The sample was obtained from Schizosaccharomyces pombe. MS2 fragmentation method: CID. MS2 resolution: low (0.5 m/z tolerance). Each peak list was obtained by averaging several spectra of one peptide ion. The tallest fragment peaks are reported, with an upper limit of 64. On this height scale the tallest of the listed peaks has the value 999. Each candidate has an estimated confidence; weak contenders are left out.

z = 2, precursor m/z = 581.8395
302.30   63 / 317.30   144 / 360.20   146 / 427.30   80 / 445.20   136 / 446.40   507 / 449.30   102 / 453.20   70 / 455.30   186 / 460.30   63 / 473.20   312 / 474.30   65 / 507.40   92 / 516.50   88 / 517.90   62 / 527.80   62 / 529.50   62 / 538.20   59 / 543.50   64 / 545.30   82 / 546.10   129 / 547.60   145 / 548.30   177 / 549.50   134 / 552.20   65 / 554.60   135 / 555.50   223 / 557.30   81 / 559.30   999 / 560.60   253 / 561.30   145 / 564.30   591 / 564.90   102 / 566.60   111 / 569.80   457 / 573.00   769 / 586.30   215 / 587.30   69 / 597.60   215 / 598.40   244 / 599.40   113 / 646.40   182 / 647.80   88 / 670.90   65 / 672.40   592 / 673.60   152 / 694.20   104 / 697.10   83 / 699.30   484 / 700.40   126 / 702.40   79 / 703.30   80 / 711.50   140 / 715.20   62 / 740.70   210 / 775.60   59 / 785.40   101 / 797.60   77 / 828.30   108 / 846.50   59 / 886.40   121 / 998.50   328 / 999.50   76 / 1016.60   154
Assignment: EFTLLIEGIK
Confidence in the match: confident
PTMs: none
Elemental formula: C55H91N11O16
Fragment matches: y3 = 317.30 | b3-H2O = 360.20 | y4 = 446.40 | b4-H2O = 473.20 | b4-H2O+i = 474.30 | y5 = 559.30 | parent-H2O²⁺ = 573.00 | b5-H2O = 586.30 | b5-H2O+i = 587.30 | y6 = 672.40 | y6+i = 673.60 | y7 = 785.40 | b7 = 846.50 | y8 = 886.40 | b9-H2O = 998.50 | b9-H2O+i = 999.50 | b9 = 1016.60